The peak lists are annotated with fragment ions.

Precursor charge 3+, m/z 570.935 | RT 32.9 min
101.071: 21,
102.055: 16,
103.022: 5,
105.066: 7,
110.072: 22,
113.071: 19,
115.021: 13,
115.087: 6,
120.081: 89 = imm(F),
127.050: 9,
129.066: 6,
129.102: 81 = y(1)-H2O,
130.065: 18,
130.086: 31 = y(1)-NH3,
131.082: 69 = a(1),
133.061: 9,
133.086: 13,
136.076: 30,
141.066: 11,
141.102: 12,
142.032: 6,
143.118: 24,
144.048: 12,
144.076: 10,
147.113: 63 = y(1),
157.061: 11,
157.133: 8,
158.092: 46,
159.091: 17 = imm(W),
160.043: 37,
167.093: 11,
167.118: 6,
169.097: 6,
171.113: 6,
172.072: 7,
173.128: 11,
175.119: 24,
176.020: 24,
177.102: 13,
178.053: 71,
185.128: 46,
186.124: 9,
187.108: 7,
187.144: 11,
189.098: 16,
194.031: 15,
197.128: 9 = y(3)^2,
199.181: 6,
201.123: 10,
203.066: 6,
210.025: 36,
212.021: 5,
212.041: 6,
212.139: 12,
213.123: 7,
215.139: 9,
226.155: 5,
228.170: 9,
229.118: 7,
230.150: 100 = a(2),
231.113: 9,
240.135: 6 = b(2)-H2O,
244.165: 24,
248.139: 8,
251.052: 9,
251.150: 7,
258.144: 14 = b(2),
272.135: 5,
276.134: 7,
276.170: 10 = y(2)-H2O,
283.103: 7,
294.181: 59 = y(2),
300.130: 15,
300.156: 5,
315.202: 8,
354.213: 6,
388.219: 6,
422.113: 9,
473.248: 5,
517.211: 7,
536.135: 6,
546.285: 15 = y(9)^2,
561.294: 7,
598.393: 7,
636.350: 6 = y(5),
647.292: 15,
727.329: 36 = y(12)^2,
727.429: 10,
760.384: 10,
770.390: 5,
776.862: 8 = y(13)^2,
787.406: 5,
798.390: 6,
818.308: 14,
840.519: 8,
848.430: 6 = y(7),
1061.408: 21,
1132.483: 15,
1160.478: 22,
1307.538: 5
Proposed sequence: (cam)-TVSC(cam)DSRPDGWVFK
Estimated probability: 80%

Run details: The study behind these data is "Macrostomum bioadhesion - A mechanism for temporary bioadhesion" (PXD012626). organism=Macrostomum lignano. Sample details: strain: DV1; material: adhesive footprints. Protein digestion was performed with trypsin. The measurements used Q Exactive as the mass spectrometer and HCD for fragmentation.